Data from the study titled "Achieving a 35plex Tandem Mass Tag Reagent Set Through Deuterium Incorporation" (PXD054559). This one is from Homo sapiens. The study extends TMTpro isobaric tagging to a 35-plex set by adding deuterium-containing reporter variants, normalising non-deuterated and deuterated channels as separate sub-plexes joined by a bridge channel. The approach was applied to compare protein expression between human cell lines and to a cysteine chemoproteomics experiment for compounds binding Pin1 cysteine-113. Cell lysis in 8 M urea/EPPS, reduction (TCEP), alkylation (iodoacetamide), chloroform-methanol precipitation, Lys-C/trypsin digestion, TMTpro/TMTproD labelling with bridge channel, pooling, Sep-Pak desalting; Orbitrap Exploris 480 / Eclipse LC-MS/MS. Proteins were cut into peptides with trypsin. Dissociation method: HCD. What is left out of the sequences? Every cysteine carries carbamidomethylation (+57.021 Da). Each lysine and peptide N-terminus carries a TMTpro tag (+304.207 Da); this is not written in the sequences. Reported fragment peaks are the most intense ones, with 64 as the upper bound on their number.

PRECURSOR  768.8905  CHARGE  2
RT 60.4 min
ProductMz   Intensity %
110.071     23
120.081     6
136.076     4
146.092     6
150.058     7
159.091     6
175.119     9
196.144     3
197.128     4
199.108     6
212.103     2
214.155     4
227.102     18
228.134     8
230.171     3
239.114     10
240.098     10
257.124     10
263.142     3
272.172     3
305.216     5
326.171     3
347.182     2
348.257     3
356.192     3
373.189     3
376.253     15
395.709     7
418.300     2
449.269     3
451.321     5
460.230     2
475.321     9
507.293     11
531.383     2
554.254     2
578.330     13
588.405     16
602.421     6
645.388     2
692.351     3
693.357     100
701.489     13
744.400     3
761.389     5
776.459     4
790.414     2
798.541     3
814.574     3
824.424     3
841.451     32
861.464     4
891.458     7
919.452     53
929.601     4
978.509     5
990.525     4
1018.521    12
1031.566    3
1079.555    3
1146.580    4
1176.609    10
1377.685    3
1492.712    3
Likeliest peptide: AMADPEVQQIM - 0.99
Modifications: only the fixed ones | Formula: C59[13C]7H110N14[15N]2O21S2 | Mass error: +1.0 ppm | Share of listed intensity explained: 53% | Backbone bonds with an ion: 10 of 10 | Protein: Stress-induced-phosphoprotein 1 (STIP1, P31948) | Protein positions: 489-499 | Organism: Homo sapiens | Order not fixed by the main ion series: none
Peak identities:
ion	m/z
y1	150.058
int(PE-28)	199.108
int(PE)	227.102
int(VQ)	228.134
int(QQ)	257.124
y2	263.142
intact tag	305.216
int(PEV)	326.171
a1	348.257
int(VQQ)	356.192
y3-18	373.189
b1	376.253
b2	507.293
b3	578.330
b4	693.357
b5	790.414
a6	891.458
b6	919.452
a7	990.525
b7	1018.521
b8	1146.580